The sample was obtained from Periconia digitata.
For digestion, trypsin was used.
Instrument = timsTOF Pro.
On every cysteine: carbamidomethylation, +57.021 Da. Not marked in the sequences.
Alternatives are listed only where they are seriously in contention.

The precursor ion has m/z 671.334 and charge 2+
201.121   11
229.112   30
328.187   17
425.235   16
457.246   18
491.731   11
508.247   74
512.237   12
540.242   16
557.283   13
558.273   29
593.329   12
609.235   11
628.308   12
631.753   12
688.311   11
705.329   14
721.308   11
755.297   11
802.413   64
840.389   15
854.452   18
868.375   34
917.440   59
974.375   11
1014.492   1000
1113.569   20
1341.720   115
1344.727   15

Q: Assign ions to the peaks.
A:
a2 201.121
b3 328.187
b4 425.235
y3 457.246
y9++ 557.283
internal-PDMTLF 705.329
y6 802.413
y7 917.440
y8 1014.492
y9 1113.569

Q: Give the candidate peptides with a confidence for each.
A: DLVPDMTLFYK
Probability: 0.99

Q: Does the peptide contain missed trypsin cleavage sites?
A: No site was missed.